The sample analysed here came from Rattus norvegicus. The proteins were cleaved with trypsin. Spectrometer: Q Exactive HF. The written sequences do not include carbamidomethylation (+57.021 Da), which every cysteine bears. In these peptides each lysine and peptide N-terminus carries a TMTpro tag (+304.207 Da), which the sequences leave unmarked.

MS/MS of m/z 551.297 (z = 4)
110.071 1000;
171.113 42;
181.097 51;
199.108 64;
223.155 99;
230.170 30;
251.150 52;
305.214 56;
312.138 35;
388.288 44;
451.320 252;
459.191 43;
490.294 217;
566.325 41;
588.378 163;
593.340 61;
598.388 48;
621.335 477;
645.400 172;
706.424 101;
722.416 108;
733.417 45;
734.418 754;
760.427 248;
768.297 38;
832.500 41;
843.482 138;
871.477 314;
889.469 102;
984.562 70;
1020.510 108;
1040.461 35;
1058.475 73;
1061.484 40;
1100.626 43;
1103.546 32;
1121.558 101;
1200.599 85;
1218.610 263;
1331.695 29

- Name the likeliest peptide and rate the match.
  GQMLHIPTMEN[Deamidated]GHK
Reliability: high

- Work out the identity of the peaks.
  * 110.071 = H immonium
* 734.418 = b(4)
* 621.335 = b(3)
* 871.477 = b(5)
* 1218.610 = y(8)
* 451.320 = y(1)
* 760.427 = y(4)
* 490.294 = b(2)
* 645.400 = y(3)
* 588.378 = y(2)
* 843.482 = a(5)
* 1020.510 = y(6)
* 889.469 = y(5)
* 706.424 = a(4)
* 1121.558 = y(7)
* 223.155 = LH-CO internal
* 1200.599 = y(8)-H2O
* 984.562 = b(6)
* 199.108 = PT internal
* 593.340 = a(3)
* 305.214 = cleaved tag
* 251.150 = LH internal
* 181.097 = PT-H2O internal
* 459.191 = PTME internal
* 171.113 = PT-CO internal
* 1103.546 = y(7)-H2O
* 1331.695 = y(9)

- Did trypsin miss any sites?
  None were missed.